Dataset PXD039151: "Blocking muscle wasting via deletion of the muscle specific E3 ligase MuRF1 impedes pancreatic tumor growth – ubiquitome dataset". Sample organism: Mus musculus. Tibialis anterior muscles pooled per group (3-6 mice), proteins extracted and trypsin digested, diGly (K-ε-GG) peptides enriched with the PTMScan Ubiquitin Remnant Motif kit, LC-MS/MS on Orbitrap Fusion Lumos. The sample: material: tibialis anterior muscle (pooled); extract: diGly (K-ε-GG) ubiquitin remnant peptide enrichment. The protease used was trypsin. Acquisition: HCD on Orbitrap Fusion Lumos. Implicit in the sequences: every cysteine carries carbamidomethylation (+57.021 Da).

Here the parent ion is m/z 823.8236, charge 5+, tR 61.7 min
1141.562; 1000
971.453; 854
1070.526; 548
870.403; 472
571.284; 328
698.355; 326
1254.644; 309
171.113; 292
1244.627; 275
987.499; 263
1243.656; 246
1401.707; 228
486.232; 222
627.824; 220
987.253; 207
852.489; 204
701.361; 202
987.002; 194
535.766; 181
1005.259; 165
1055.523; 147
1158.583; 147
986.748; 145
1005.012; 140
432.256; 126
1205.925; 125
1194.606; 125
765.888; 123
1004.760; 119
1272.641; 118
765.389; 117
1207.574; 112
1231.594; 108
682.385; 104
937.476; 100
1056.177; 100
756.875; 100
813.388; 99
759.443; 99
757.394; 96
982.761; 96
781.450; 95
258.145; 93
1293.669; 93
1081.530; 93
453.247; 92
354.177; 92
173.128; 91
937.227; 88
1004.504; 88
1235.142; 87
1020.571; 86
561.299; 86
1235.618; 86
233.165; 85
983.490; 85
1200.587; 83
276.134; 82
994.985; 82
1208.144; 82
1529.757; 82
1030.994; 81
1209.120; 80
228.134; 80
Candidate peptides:
  VASLKPQQVSIQFQVHYTTN[Deamidated]TDVQFIAVTGDHESLGR: 0.75
  VASLKPQQVSIQFQVHYTTNTDVQ[Deamidated]FIAVTGDHESLGR: 0.10
From protein: Starch-binding domain-containing protein 1 (Stbd1, Q8C7E7) | Position in protein: 236-272 | Organism: Mus musculus | Neutral mass: 4114.082 Da
Interpreted peaks under the best match:
| m/z | ion |
|---|---|
| 171.113 | b2 |
| 228.134 | int QV |
| 258.145 | b3 |
| 276.134 | int QF |
| 354.177 | int PQQ |
| 432.256 | y4 |
| 453.247 | int PQQV |
| 486.232 | y9 2+ |
| 535.766 | y10 2+ |
| 561.299 | y5 |
| 571.284 | y11 2+ |
| 627.824 | y12 2+ |
| 698.355 | y6 |
| 701.361 | y13 2+ |
| 756.875 | y14-NH3 2+ |
| 765.389 | y14 2+ |
| 765.888 | y14 2+ isotope |
| 813.388 | y7 |
| 852.489 | b8 |
| 870.403 | y8 |
| 971.453 | y9 |
| 1020.571 | b10-H2O |
| 1030.994 | y19 2+ |
| 1055.523 | y28 3+ |
| 1070.526 | y10 |
| 1081.530 | y20 2+ |
| 1141.562 | y11 |
| 1231.594 | y22 2+ |
| 1235.142 | b22-H2O 2+ |
| 1235.618 | b22-NH3 2+ |
| 1254.644 | y12 |
| 1293.669 | b23 2+ |
| 1401.707 | y13 |
| 1529.757 | y14 |